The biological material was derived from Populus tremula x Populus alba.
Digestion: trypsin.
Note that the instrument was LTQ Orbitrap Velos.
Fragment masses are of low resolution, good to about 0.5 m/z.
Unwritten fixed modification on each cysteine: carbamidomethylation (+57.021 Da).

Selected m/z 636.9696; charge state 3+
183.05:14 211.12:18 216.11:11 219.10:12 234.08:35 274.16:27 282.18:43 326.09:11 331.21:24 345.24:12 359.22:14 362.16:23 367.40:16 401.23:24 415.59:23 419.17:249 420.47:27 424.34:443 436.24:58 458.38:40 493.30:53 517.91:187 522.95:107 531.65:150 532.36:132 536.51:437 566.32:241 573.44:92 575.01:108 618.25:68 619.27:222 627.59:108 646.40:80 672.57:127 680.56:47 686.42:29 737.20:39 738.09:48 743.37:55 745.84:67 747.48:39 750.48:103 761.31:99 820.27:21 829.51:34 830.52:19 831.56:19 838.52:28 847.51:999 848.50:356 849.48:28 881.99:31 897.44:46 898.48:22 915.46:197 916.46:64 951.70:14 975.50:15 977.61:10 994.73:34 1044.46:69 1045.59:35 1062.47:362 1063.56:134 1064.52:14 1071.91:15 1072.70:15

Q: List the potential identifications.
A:
- SSGGM(ox)GGPGGPGFPLAFGQSK (confidence 99%)

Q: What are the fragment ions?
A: 234.08 [y2] | 362.16 [y3] | 419.17 [y4] | 566.32 [y5] | 750.48 [y7] | 847.51 [y8] | 424.34 [y8++] | 575.01 [y11++] | 680.56 [y14++] | 436.24 [b5] | 493.30 [b6] | 761.31 [b10] | 915.46 [b12] | 458.38 [b12++] | 1062.47 [b13] | 531.65 [b13++] | 672.57 [b16++] | 745.84 [b17++] | 838.52 [b19++] | 881.99 [b20++] | 401.23 [y4-H2O] | 743.37 [b10-H2O] | 897.44 [b12-H2O] | 1044.46 [b13-H2O] | 522.95 [b13-H2O++] | 619.27 [a8 or y6-H2O] | 848.50 [y8 13C] | 898.48 [b12-H2O 13C] | 916.46 [b12 13C] | 1045.59 [b13-H2O 13C] | 1063.56 [b13 13C]